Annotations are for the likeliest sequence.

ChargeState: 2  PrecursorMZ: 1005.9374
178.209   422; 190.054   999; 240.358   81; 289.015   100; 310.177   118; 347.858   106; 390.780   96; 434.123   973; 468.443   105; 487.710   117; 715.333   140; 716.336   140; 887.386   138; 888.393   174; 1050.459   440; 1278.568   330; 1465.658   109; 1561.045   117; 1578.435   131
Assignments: y2 +YK (310.177), y8 (887.386), y9 +Y (1050.459), y11 +EV (1278.568), b1 +[+42.0106]-M[+15.9949] (190.054), b3 +ED (434.123)
Candidates:
- [+42.0106]-M[+15.9949]EDLSVEVYGDNGAYYK (confidence 90%)
Calculated monoisotopic mass: 2009.8564 Da | Error: +1.9 ppm | Bond coverage: 6 of 16 | Neutral mass: 2009.860 Da | Residues whose order the peaks leave open: E2-D3, L4-V6, E7-V8, G10-Y15, Y16-K17

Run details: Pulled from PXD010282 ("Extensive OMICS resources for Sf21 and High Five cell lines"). The study's record names Spodoptera frugiperda and Trichoplusia ni. Sample details: strain: High Five; material: cells; extract: tryptic peptides, high pH reversed-phase prefractionated; method: MaxQuant Andromeda peak list, HCD FTMS. Cleavage enzyme: trypsin. Multiply charged fragments may be listed at their singly charged m/z, since the data were charge-deconvoluted.